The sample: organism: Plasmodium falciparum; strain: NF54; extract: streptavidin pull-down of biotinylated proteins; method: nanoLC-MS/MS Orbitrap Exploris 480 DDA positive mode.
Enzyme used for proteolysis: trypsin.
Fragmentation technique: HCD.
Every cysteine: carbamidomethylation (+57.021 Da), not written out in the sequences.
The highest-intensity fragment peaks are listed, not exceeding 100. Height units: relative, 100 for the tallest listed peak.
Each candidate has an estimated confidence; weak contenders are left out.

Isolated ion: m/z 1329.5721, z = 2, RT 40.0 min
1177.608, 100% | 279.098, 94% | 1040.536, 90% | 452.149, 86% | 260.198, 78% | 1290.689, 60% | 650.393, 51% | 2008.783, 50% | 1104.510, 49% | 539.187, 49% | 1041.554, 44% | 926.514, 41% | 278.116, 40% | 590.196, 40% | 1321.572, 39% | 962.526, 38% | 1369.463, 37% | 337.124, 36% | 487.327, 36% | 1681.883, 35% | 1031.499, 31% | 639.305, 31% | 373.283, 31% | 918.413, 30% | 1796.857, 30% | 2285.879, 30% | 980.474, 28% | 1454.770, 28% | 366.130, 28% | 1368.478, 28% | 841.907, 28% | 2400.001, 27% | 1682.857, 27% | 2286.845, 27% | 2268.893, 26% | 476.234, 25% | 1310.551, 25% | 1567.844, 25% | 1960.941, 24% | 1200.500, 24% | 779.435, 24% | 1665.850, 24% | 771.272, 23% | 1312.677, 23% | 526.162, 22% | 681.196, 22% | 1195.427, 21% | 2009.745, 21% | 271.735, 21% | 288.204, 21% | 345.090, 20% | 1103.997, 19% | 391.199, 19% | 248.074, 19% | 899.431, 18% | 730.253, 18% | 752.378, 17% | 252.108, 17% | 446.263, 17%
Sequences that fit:
1. (+42.01)-MYDSCYDNNYLHNFEYNLIK (firm, 99%)
Chemical formula: C119H164N28O38S2
Bond coverage: 14 of 19
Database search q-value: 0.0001
Neutral mass: 2657.130 Da
Marked peaks: int. SC at 248.074, y2 at 260.198, int. NY at 278.116, int. YD at 279.098, b2 at 337.124, int. YDS at 366.130, y3 at 373.283, int. NYL at 391.199, b3 at 452.149, y4 at 487.327, int. YDSC at 526.162, b4 at 539.187, y5 at 650.393, b5-H2O at 681.196, y6 at 779.435, y7 at 926.514, y15²⁺ at 980.474, y8 at 1040.536, y17²⁺ at 1103.997, y9 at 1177.608, y10 at 1290.689, b10 at 1368.478, y14 at 1796.857, b15 at 2008.783, b17 at 2285.879